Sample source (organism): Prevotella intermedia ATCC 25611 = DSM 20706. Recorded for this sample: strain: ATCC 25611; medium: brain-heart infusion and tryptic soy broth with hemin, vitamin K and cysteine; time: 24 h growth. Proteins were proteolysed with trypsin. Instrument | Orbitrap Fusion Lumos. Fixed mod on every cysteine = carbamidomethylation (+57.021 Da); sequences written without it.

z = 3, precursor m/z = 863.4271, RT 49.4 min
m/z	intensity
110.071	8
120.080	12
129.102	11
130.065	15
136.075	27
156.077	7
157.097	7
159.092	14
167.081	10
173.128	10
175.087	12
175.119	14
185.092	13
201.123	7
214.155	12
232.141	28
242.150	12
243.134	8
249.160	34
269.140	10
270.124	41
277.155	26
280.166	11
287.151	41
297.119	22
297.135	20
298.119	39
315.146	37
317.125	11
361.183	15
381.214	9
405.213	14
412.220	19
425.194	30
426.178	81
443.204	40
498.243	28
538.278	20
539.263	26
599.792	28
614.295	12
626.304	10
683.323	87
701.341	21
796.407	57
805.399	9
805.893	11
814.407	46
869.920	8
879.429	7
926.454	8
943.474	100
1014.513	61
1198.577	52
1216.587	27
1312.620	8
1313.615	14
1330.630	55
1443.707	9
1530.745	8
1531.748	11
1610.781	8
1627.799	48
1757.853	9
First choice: QWQIYIEPSINW[+15.9949]AFLGQHEGR
Estimated probability: 90%
Formula: C120H170N32O33
Precursor error: -0.5 ppm
Backbone bonds with an ion: 16 of 20
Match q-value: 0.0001
Fragment ions:
- 943.474: y8
- 683.323: y6
- 426.178: b3-17
- 1014.513: y9
- 796.407: y7
- 1330.630: y11
- 1198.577: y10-18
- 1627.799: y14
- 814.407: y14(2+)
- 287.151: a2
- 443.204: b3
- 298.119: b2-17
- 315.146: b2
- 249.160: internal IY-28
- 425.194: b3-18
- 498.243: y4
- 599.792: y10-18(2+)
- 232.141: y2
- 136.075: imm Y
- 1216.587: y10
- 277.155: internal IY
- 539.263: b4-17
- 701.341: b5-18
- 538.278: b4-18
- 297.135: b2-18
- 412.220: internal PSIN
- 361.183: y3
- 405.213: internal QIY
- 1313.615: y11-17
- 159.092: imm W
- 175.119: y1
- 185.092: internal PS
- 214.155: internal QI-28
- 614.295: internal PSINW[+15.9949]
- 120.080: imm F
- 242.150: internal QI
- 317.125: internal NW[+15.9949]
- 805.893: y14-17(2+)
- 1531.748: y13 M+1
- 173.128: internal SI-28
- 167.081: internal PS-18
- 626.304: y5
- 1443.707: y12
- 805.399: y14-18(2+)
- 1610.781: y14-17
- 1312.620: y11-18
- 243.134: internal IE
- 869.920: y15-18(2+)
- 1530.745: y13
- 110.071: imm H
- 926.454: y8-17
- 157.097: internal PS-28
- 201.123: internal SI